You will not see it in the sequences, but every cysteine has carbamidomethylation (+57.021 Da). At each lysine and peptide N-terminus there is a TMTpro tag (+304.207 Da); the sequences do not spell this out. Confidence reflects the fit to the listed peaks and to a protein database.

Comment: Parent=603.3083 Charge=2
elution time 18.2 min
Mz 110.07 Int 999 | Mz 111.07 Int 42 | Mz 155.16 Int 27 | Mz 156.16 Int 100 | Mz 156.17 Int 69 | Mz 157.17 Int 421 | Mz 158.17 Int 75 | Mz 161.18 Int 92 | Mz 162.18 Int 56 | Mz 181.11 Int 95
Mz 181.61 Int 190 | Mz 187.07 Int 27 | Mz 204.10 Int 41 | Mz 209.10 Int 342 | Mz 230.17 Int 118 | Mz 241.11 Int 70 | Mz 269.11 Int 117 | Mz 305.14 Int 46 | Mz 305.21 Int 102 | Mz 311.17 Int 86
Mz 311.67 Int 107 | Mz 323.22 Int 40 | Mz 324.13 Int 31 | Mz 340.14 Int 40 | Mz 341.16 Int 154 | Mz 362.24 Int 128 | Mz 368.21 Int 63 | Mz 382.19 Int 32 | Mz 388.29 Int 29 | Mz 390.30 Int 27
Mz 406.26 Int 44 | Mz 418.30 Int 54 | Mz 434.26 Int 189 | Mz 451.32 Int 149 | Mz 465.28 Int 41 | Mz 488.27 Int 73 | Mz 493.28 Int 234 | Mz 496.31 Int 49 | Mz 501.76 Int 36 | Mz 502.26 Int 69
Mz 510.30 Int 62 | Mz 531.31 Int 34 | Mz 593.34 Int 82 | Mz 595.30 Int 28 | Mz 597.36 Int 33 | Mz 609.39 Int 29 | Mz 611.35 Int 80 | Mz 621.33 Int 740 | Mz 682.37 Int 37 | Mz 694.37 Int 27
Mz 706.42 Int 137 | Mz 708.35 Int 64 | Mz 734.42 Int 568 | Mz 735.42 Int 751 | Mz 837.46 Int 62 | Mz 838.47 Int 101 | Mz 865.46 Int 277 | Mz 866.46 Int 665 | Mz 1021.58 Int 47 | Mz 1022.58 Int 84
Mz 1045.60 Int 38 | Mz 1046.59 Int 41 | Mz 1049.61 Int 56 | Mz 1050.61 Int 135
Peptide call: GMQLMHAN
Est. probability: 98%
PTMs: only the fixed ones
Precursor mass error: +0.3 ppm
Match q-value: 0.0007
Precursor neutral mass: 1204.602 Da
Cleavage: one end was not made by the enzyme
Residues whose order the peaks leave open: A7-N8
Peak labels:
immonium H	110.07
b3	621.33
b4	734.42
b5	865.46
b2	493.28
y3	341.16
a4	706.42
b1	362.24
intact tag	305.21
a3	593.34
a5	837.46
y2	204.10
a2	465.28
MHA internal	340.14
b6++	501.76
LMH internal	382.19
y3-NH3	324.13
y2-NH3	187.07

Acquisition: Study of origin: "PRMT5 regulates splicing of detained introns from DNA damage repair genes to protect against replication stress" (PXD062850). The sample material stems from Homo sapiens. Recorded for this sample: material: Merkel cell carcinoma cells. Proteolysis: trypsin. Fragmentation by HCD; spectra measured on Orbitrap Eclipse.